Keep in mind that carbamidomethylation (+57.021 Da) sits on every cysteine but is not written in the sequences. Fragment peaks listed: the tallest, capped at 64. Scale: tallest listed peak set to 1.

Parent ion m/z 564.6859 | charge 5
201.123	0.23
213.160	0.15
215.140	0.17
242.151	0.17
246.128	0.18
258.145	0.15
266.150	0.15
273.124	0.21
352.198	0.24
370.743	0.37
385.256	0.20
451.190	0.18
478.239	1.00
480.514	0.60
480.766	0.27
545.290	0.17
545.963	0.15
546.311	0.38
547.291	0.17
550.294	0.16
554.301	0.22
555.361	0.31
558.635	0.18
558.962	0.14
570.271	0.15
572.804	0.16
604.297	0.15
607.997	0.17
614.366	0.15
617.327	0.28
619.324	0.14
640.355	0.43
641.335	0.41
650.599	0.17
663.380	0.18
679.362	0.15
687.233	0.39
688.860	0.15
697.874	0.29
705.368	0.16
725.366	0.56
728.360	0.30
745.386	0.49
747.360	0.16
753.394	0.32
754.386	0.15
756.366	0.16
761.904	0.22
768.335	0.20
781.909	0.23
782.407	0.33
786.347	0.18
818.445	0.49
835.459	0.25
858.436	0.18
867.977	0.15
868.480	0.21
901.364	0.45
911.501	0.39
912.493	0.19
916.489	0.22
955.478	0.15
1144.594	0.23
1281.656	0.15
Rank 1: TLHW(diox)DTDPSVLQLHSDSDLGRGPIK
Reliability: fairly confident
Bonds covered: 13 of 24 | Neutral mass: 2818.393 Da | Residues the ladder does not order: T1-L2, D5-T6, S15-D18, L19-K25
Matched peaks:
b2	215.140
b3	352.198
y7^2+	370.743
b7^2+	451.190
y15^3+	545.963
b4	570.271
y11^2+	572.804
y17^3+	607.997
y18^3+	640.355
y12^2+	641.335
y13-H2O^2+	688.860
y13^2+	697.874
y14-NH3^2+	753.394
y14^2+	761.904
b6-H2O	768.335
b6	786.347
y15^2+	818.445
y16^2+	867.977
y16^2+ isotope	868.480
b7	901.364
y17^2+	911.501
y11	1144.594
y12	1281.656

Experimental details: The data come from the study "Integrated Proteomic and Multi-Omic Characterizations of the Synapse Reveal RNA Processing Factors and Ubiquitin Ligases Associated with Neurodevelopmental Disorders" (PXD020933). Species listed for the study: Homo sapiens and Mus musculus. The study maps the composition of the excitatory synapse by proteomics of postsynaptic density (PSD) preparations from human iPSC-derived induced neurons and third-trimester fetal human cortex. It also maps the interactors of the neurodevelopmental disorder proteins CUL3 and DDX3X by immunoprecipitation from adult mouse cortex, with IgG as control. Recorded for this sample: strain: hiPSC-derived induced neurons; material: induced neurons; time: 3 weeks; extract: postsynaptic density fraction. The digesting enzyme was trypsin. Instrument = Q Exactive; fragmentation = HCD.